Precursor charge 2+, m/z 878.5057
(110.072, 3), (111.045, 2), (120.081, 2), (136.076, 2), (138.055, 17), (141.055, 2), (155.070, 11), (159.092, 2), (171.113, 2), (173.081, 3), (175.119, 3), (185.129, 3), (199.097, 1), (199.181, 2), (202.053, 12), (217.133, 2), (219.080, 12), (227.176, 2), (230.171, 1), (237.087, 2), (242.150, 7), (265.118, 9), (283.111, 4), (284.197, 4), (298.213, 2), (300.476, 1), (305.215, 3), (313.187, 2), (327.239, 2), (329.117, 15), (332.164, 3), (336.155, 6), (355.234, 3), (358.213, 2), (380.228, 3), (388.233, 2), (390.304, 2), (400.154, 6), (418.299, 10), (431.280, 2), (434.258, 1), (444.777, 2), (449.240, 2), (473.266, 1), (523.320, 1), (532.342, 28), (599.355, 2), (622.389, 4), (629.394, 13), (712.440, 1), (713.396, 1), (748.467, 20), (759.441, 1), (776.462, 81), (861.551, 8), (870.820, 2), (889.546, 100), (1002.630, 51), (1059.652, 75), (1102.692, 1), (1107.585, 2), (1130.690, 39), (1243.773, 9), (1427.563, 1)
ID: [+304.2071]-LNPFILGALIAM[+15.9949]Y
Estimated confidence: firm, 99%
Mods: a TMTpro tag on the N-terminus and oxidation on M12 | Theoretical neutral mass: 1754.9966 Da | Intensity explained: 85% | Backbone bonds with an ion: 11 of 12 | Order taken from the database: M12-Y13
Fragment matches: imm(F) (120.08), imm(Y) (136.08), internal LG (171.11), internal AL (185.13), internal IL-28 (199.18), internal AM[+15.9949] (219.08), internal IL (227.18), internal LGA (242.15), y2-64 (265.12), internal ILG (284.20), internal ALI (298.21), tag ion (305.22), y2 (329.12), internal IAM[+15.9949] (332.16), y3-64 (336.16), internal ILGA (355.23), internal PFI (358.21), a1 (390.30), y3 (400.15), b1 (418.30), y4-64 (449.24), b2 (532.34), internal PFILGA (599.36), b3 (629.39), a4 (748.47), b4-17 (759.44), b4 (776.46), a5 (861.55), b5 (889.55), b6 (1002.63), b7 (1059.65), a8 (1102.69), b8 (1130.69), b9 (1243.77)

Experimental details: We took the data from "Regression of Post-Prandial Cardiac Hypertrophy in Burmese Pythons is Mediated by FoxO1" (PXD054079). organism=Python bivittatus. Sample details: material: heart ventricle tissue; mixed: pooled feeding timepoints (TMT multiplex). The digestion used trypsin. Note that the instrument was Q Exactive HF-X. Processing: isotope clusters collapsed and converted to charge 1; other peaks left as measured.